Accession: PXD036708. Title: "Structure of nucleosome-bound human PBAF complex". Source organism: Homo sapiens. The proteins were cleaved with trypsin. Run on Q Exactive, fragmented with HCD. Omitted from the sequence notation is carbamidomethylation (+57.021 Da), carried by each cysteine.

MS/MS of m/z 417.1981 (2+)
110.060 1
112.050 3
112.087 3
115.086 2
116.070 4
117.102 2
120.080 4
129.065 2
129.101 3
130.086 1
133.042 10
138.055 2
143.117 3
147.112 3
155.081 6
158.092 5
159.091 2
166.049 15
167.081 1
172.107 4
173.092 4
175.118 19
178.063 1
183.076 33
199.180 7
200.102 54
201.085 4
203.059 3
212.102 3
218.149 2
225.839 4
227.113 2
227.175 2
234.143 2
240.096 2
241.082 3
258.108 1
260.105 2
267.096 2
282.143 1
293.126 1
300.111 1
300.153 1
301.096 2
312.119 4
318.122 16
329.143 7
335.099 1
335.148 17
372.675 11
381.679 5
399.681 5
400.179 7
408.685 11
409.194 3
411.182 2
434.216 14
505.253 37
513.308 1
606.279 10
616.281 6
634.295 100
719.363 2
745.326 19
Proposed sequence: AQEAVCR, 99%
PTMs: only the fixed ones | Molecular formula: C32H56N12O12S | Mass error: -5.4 ppm | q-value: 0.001 | From protein: SWI/SNF-related matrix-associated actin-dependent regulator of chromatin subfamily D member 1 (SMARCD1, Q96GM5) | Location: 487-493 | Taxon: Homo sapiens | Measured neutral mass: 832.382 Da
Marked peaks:
175.12 y1 +R
335.15 y2 +C
434.22 y3 +V
505.25 y4 +A
634.30 y5 +E
381.68 y6^2 +Q
200.10 b2 +AQ
329.14 b3 +E
400.18 b4 +A
158.09 y1-NH3
318.12 y2-NH3
616.28 y5-H2O
745.33 y6-NH3
372.68 y6-H2O^2
183.08 b2-NH3
312.12 b3-NH3
172.11 a2
408.69 precursor-NH3^2
173.09 internal EA-CO
201.09 internal EA
240.10 internal QE-H2O
258.11 internal QE
260.11 internal VC
282.14 internal EAV-H2O
300.15 internal EAV
112.09 R-NH3 immonium
133.04 C(cam) immonium